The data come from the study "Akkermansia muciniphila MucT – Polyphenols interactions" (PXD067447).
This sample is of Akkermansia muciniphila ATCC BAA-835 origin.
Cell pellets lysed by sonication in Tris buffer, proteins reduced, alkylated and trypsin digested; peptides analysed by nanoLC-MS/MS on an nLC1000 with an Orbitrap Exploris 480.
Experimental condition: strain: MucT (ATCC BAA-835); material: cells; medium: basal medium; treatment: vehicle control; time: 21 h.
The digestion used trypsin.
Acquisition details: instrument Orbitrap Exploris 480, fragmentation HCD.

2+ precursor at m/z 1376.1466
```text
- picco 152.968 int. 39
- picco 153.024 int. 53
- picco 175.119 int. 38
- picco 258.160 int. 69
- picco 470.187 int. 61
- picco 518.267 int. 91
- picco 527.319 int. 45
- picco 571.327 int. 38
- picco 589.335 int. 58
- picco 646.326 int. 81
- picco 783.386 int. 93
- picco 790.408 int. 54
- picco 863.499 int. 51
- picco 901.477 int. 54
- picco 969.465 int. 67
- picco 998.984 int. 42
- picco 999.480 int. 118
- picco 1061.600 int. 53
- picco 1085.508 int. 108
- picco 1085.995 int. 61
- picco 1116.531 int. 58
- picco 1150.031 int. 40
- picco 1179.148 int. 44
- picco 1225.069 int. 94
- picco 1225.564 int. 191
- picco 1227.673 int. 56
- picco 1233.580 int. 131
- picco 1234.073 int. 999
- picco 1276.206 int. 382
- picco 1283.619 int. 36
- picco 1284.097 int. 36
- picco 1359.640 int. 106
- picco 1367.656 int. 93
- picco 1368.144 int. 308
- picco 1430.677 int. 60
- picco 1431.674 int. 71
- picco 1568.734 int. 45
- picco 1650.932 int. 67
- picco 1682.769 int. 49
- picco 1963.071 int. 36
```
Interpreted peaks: 175.119: y1, 258.160: a2, 470.187: int(PAEGD), 518.267: y5, 646.326: y6, 783.386: y7, 969.465: y8, 998.984: y17^2, 1116.531: y9, 1225.069: y22-NH3^2, 1225.564: y22-NH3^2 isotope, 1233.580: y22^2, 1359.640: y11, 1430.677: y12, 1431.674: b14-H2O
Peptide: WVPAEGDTTINHAGWFWHQGQASR
Probability: 0.90
Calculated monoisotopic mass: 2750.2738 Da
Mass error: +1.8 ppm
Precursor neutral mass: 2750.279 Da
Apparently also in the isolation window: SNPPPPSIPGGTPPPPSIPTPPAAPSVPK [z=2] - 527.319: y5, 790.408: b8, 863.499: y9, 1061.600: y11